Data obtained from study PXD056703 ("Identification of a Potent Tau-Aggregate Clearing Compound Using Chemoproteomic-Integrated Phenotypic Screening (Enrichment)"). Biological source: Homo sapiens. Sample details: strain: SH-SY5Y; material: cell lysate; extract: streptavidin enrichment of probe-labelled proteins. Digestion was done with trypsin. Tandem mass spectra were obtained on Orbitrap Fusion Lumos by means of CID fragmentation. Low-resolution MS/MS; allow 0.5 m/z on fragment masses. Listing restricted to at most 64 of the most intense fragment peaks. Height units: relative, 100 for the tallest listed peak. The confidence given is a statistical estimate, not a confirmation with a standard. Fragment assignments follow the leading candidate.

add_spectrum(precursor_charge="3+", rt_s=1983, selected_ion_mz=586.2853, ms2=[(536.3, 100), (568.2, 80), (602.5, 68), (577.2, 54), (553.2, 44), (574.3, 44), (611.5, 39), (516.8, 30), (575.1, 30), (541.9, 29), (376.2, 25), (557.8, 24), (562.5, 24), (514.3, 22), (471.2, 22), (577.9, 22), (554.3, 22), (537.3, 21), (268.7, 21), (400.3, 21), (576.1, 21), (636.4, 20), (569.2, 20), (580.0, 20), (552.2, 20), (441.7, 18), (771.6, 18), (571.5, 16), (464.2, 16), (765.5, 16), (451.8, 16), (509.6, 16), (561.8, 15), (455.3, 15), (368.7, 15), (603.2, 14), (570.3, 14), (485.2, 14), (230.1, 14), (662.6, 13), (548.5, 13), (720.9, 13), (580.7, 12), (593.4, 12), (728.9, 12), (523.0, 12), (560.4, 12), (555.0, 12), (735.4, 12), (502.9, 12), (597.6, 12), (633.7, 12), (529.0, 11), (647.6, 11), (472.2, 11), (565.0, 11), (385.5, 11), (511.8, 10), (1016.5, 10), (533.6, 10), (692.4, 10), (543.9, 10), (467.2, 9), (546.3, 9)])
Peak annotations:
ion	m/z
y1	376.2
y2	536.3
b6	636.4
b7	735.4
b12^2+	611.5
b5-H2O	471.2
b12-H2O^2+	602.5
b11^2+ or y8^2+	561.8
y2 isotope	537.3
Best candidate: ESTGNM[Oxidation]VTGQTVC[Carbamidomethyl]K[TMT6plex]
Estimated confidence: unlikely
Runners-up: -
Precursor neutral mass: 1755.834 Da